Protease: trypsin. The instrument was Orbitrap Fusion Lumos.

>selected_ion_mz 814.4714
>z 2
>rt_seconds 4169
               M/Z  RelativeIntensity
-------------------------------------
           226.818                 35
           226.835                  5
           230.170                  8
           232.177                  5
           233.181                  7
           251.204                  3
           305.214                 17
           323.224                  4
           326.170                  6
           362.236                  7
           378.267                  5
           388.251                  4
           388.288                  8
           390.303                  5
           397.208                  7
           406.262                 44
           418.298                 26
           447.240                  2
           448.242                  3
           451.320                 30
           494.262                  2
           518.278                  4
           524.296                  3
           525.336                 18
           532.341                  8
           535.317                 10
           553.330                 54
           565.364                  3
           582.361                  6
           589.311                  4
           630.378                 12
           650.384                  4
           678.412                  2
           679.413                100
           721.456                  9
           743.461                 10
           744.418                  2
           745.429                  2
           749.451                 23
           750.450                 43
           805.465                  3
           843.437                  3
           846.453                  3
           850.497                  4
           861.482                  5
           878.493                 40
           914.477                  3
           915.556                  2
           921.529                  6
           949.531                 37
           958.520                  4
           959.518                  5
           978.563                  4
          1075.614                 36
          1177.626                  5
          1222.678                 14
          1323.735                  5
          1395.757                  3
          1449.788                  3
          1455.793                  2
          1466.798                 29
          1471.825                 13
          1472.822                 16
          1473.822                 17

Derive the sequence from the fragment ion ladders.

In neutral form, the 2+ precursor at m/z 814.4714 has a mass of 1626.928 Da.

Take water plus a proton (19.018) as the start and read the y series from the C-terminus:
y1 451.320: +432.302 = K(+304.21)
y2 582.361: +131.041 = M
y3 679.413: +97.052 = P
y4 750.450: +71.037 = A
y6 978.563: +228.113 = tentatively D + L/I, or E + V, or M + P, order unknown
y7 1075.614: +97.051 = P
y8 1222.678: +147.064 = F
Remaining mass between the last y ion and MH+: 405.26 = T with the terminal +304.21

With a proton (1.007) as the starting point, the b ladder from the N-terminus reads:
b1 406.262: +405.255 = T with the terminal +304.21
b2 553.330: +147.068 = F
b3 650.384: +97.054 = P
b4 749.451: +99.067 = V
b5 878.493: +129.042 = E
b6 949.531: +71.038 = A
b8 1177.626: +228.095 = tentatively D + L/I, or E + V, or M + P, or N + N, order unknown
Step from the final b ion to the whole peptide (MH+ - H2O): 432.30 = K(+304.21)

The match is the peptide [TMTpro]-TFPVEAPMK[TMTpro]. Its calculated mass is 1626.930 Da.

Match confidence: 99%
Peak assignments: {"y1": 451.320, "y2": 582.361, "y3": 679.413, "y4": 750.450, "y6": 978.563, "y7": 1075.614, "y8": 1222.678, "b1": 406.262, "b2": 553.330, "b3": 650.384, "b4": 749.451, "b5": 878.493, "b6": 949.531, "b8": 1177.626, "y5-H2O": 861.482, "b2-H2O": 535.317, "a1": 378.267, "a2": 525.336, "a4": 721.456, "a5": 850.497, "precursor-H2O++": 805.465, "internal PVE": 326.170, "internal PVEA": 397.208, "internal PVEAP": 494.262, "tag ion": 305.214}